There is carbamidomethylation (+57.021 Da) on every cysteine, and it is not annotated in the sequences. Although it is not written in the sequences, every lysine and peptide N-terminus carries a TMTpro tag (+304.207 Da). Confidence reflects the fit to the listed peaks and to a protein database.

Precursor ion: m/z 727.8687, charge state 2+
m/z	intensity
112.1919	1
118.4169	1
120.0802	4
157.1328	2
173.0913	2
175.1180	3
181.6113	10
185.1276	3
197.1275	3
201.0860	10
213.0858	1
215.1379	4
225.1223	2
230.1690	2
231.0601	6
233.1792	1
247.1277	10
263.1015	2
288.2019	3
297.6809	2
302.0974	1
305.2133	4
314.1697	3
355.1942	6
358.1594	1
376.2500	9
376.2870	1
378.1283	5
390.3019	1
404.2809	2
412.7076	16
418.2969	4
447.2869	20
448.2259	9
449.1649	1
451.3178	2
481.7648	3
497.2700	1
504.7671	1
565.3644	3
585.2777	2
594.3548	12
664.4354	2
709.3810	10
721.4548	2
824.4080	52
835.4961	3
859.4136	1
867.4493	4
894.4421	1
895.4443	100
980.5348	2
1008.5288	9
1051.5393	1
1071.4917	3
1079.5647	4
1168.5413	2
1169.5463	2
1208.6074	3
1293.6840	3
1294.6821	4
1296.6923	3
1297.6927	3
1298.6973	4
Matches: {"AAFDDAIAELD": 0.99}
Mods: only the fixed ones; Molecular formula: C58[13C]7H100N12[15N]2O23; Precursor mass error: -2.3 ppm; Matched intensity: 70%; Bonds covered: 9 of 10; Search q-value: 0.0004; Protein match: 14-3-3 protein epsilon (YWHAE, P62258); Taxon: Homo sapiens; Measured neutral mass: 1453.723 Da; Peptide ends: one end was not made by the enzyme; Order not fixed by the main ion series: L10-D11
Assigned peaks: b6 (895.4443), b5 (824.4080), b2 (447.2869), b3 (594.3548), y2 (247.1277), AE internal (201.0860), b4 (709.3810), b7 (1008.5288), b1 (376.2500), DD internal (231.0601), FDD internal (378.1283), imm F (120.0802), whole tag (305.2133), b8 (1079.5647), a6 (867.4493), IAE internal (314.1697), b9 (1208.6074), AI internal (185.1276), AE-CO internal (173.0913), a7 (980.5348), AI-CO internal (157.1328), FD internal (263.1015), DDA internal (302.0974), AFDD internal (449.1649), y3-H2O (358.1594)

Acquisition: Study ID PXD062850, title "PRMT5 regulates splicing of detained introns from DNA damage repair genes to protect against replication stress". Material from Homo sapiens was analysed. Urea lysis, reduction and alkylation, chloroform-methanol precipitation, LysC/trypsin digestion, TMT labelling, basic pH reversed-phase fractionation (96 concatenated to 24, 12 analysed), LC-MS/MS on Orbitrap Eclipse. Experimental condition: material: Merkel cell carcinoma cells. Cleaved with trypsin. Instrument used: Orbitrap Eclipse. Fragmentation used: HCD.